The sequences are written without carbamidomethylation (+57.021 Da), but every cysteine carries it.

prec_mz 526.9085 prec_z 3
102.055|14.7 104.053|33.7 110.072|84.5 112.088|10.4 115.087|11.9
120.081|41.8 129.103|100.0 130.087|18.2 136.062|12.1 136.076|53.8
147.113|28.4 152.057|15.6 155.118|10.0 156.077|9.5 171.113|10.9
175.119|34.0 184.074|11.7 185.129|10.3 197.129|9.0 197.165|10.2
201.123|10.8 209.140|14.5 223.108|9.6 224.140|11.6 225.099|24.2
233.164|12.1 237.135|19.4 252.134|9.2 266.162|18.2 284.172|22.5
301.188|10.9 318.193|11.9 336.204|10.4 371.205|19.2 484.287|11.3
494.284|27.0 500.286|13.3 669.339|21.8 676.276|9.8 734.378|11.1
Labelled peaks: 147.11 is y_1+; 237.14 is b_2+; 336.20 is b_3+; 669.34 is b_6+; 129.10 is y_1-H2O+; 130.09 is y_1-NH3+; 676.28 is y_6-CH4SO+; 318.19 is b_3-H2O+; 209.14 is a_2+; 102.06 is E immonium; 104.05 is M immonium; 110.07 is H immonium; 120.08 is F immonium
Sequence: HVVFGEVADDESM(ox)K
How sure: 90%
Theoretical neutral mass: 1577.7032 Da
Precursor error: +0.3 ppm
Share of listed intensity explained: 49%
Bonds covered: 4 of 13
Protein match: Peptidyl-prolyl cis-trans isomerase, mitochondrial (csr-1, P10255)
Position in protein: 181-194
Species: Neurospora crassa
Precursor neutral mass: 1577.704 Da
Residues whose order the peaks leave open: H1-V2, F4-E6, V7-M13

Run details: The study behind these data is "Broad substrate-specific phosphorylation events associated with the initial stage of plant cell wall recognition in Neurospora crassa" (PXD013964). The biological material was derived from Neurospora crassa. Cleaved with trypsin. Note that the instrument was Q Exactive.